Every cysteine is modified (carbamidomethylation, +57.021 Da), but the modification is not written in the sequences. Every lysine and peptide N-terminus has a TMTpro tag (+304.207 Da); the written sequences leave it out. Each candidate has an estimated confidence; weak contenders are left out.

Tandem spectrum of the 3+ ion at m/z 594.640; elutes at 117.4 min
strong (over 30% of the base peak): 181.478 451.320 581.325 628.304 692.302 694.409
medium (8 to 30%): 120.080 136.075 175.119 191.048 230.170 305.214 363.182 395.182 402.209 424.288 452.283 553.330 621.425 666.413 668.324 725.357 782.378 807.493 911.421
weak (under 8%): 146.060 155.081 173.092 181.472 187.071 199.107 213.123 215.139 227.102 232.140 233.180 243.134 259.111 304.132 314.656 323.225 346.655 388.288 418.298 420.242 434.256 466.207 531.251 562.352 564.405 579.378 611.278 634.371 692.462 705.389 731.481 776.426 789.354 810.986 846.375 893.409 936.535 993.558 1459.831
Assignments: 175.12 y_1+ | 232.14 y_2+ | 466.21 y_4+ | 692.30 y_6+ | 346.66 y_6++ | 789.35 y_7+ | 395.18 y_7++ | 846.38 y_8+ | 452.28 b_1+ | 581.33 b_2+ | 694.41 b_3+ | 807.49 b_4+ | 936.54 b_5+ | 993.56 b_6+ | 402.21 y_4-CH4SO+ | 531.25 y_5-CH4SO+ | 628.30 y_6-CH4SO+ | 314.66 y_6-CH4SO++ | 725.36 y_7-CH4SO+ | 363.18 y_7-CH4SO++ | 782.38 y_8-CH4SO+ | 911.42 y_9-CH4SO+ | 424.29 a_1+ | 553.33 a_2+ | 666.41 a_3+ | 155.08 int. GP | 187.07 int. EG | 199.11 int. PE-CO | 215.14 int. Q(+0.98)L-CO | 227.10 int. PE | 243.13 int. Q(+0.98)L | 120.08 Imm-F | 305.21 tag ion
Peptide: FQ(+0.98)LLEGPPESM(+15.99)GR [50%] / FQ(+0.98)ILEGPPESM(+15.99)GR [50%]
Leucine and isoleucine cannot be told apart here.
Observed mass: 1780.898 Da

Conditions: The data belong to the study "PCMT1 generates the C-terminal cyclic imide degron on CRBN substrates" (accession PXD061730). The study covers Homo sapiens and Mus musculus. Sample conditions: run type: fraction series; material: hippocampus; tmt channels: wild type and Crbn knockout mice (4 each); fraction: 4. The proteins underwent trypsin digestion. Spectra from Orbitrap Eclipse, fragmentation method HCD.